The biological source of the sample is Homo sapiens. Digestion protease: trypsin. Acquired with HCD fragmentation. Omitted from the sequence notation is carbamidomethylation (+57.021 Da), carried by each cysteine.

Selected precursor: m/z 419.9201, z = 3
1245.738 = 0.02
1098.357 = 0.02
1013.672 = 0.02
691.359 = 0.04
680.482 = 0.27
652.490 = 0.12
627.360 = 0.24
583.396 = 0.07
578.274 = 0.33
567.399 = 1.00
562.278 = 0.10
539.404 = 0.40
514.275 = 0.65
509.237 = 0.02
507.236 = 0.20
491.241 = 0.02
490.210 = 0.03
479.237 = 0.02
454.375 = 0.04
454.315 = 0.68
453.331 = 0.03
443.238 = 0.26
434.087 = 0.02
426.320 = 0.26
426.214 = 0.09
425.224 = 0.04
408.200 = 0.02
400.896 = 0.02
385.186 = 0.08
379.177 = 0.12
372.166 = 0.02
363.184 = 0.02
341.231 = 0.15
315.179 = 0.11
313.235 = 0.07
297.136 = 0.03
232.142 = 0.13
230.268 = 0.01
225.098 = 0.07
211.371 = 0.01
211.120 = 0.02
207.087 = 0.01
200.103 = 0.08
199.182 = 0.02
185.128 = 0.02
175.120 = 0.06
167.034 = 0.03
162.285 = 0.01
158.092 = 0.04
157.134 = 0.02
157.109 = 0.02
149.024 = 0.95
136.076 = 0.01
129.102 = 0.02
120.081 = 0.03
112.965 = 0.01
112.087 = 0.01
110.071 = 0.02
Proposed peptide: RALILLAQM(ox)GR (99%)
Modifications: oxidation on M9
Elemental formula: C54H100N18O14S
Monoisotopic mass: 1256.7387 Da
Precursor neutral mass: 1256.738 Da
Order taken from the database: R1-L3
Ions assigned:
1245.738 = 0.02 ?
1098.357 = 0.02 ?
1013.672 = 0.02 ?
691.359 = 0.04 y6
680.482 = 0.27 b6
652.490 = 0.12 a6
627.360 = 0.24 y6-CH4SO
583.396 = 0.07 ?
578.274 = 0.33 y5
567.399 = 1.00 b5
562.278 = 0.10 ?
539.404 = 0.40 a5
514.275 = 0.65 y5-CH4SO
509.237 = 0.02 ?
507.236 = 0.20 y4
491.241 = 0.02 ?
490.210 = 0.03 y4-NH3
479.237 = 0.02 ?
454.375 = 0.04 ?
454.315 = 0.68 b4
453.331 = 0.03 ?
443.238 = 0.26 y4-CH4SO
434.087 = 0.02 ?
426.320 = 0.26 a4
426.214 = 0.09 ?
425.224 = 0.04 ?
408.200 = 0.02 ?
400.896 = 0.02 ?
385.186 = 0.08 ?
379.177 = 0.12 y3
372.166 = 0.02 ?
363.184 = 0.02 ?
341.231 = 0.15 b3
315.179 = 0.11 y3-CH4SO
313.235 = 0.07 a3
297.136 = 0.03 ?
232.142 = 0.13 y2
230.268 = 0.01 ?
225.098 = 0.07 ?
211.371 = 0.01 ?
211.120 = 0.02 b2-NH3
207.087 = 0.01 ?
200.103 = 0.08 int(AQ)
199.182 = 0.02 ?
185.128 = 0.02 int(AL)
175.120 = 0.06 y1
167.034 = 0.03 ?
162.285 = 0.01 ?
158.092 = 0.04 y1-NH3
157.134 = 0.02 int(AL-CO)
157.109 = 0.02 y1-H2O
149.024 = 0.95 ?
136.076 = 0.01 ?
129.102 = 0.02 ?
120.081 = 0.03 ?
112.965 = 0.01 ?
112.087 = 0.01 immonium R-NH3
110.071 = 0.02 ?